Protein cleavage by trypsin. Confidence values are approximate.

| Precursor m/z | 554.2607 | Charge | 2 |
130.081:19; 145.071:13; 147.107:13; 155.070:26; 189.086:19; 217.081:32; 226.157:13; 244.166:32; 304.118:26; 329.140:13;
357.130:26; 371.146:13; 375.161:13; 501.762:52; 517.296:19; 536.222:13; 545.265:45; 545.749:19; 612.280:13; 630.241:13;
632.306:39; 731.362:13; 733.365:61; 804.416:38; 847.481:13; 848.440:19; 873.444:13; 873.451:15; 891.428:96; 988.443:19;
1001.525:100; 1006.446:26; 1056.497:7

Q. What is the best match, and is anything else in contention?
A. TDSATDTTAPK
How sure: 99%

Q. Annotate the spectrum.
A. 147.11 = y1, 244.17 = y2, 517.30 = y5, 632.31 = y6, 733.37 = y7, 804.42 = y8, 891.43 = y9, 1006.45 = y10, 217.08 = b2, 304.12 = b3, 375.16 = b4, 130.08 = y1-NH3, 226.16 = y2-H2O, 873.44 = y9-H2O, 988.44 = y10-H2O, 357.13 = b4-H2O, 189.09 = a2, 545.27 = prec-H2O 2+, 545.75 = prec-NH3 2+

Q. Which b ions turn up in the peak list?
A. b2, b3 and b4.

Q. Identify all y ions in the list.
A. y1, y2, y5, y6, y7, y8, y9 and y10.

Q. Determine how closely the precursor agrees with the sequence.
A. The computed m/z is 554.2619; the error is therefore -2.1 ppm.

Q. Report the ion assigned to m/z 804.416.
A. The signal at m/z 804.416 is annotated y8: the last 8 residues (ATDTTAPK), charge 1+.